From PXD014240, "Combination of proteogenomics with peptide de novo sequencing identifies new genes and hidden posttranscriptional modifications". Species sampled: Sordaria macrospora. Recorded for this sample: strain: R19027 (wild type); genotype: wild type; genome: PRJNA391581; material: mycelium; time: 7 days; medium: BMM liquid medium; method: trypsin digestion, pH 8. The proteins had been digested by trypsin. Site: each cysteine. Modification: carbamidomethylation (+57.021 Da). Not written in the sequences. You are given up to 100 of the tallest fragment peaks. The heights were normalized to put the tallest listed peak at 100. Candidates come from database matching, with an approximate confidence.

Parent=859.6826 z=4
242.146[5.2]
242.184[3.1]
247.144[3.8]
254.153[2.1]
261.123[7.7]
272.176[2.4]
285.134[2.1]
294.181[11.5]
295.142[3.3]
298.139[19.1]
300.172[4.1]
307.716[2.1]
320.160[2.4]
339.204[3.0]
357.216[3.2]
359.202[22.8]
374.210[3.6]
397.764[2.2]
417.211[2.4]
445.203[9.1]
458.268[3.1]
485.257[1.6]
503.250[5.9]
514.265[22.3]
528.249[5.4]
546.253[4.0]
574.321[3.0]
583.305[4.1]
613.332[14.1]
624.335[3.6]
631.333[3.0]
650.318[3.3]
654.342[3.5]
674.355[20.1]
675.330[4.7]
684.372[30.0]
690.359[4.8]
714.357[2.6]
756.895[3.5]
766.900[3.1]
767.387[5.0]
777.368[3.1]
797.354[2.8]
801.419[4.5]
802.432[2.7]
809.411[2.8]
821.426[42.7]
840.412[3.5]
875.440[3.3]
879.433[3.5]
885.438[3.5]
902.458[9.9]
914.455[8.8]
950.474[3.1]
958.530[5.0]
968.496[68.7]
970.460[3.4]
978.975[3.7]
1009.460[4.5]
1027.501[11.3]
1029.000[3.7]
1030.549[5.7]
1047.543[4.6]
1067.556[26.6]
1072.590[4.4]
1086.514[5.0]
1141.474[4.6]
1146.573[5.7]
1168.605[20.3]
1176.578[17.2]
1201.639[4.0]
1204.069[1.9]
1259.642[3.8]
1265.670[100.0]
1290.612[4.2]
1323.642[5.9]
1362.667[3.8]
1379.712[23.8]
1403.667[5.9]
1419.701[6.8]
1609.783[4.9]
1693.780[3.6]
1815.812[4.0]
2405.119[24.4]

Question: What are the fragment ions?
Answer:
  242.18 int(LK)
  247.14 int(VF)
  261.12 int(PY)
  285.13 int(FH)
  294.18 y2
  298.14 int(PEA)
  320.16 int(AFT)
  339.20 b3-H2O
  357.22 b3
  445.20 int(PEAF)
  503.25 int(PYLE)
  514.27 y4
  546.25 int(PEAFT)
  583.31 b5
  613.33 y5
  624.34 y11-H2O 2+
  650.32 int(PYLEF)
  654.34 b6
  684.37 y6
  690.36 y12 2+
  766.90 b13 2+
  797.35 int(PYLEFM(+15.99))
  801.42 b7
  821.43 y7
  885.44 b8-NH3
  902.46 b8
  968.50 y8
  1029.00 b17 2+
  1030.55 b9
  1067.56 y9
  1168.61 y10
  1176.58 b20-NH3 2+
  1265.67 y11
  1362.67 y12-NH3
  1379.71 y12
  1403.67 b24-NH3 2+
  1609.78 y14

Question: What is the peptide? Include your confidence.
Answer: DLKPEAFTKPYLEFM(+15.99)TENPTVFHAVGYFK
Estimated confidence: high

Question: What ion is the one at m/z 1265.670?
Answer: At m/z 1265.670 the ion is y11, which denotes the last 11 residues (PTVFHAVGYFK), charge 1+.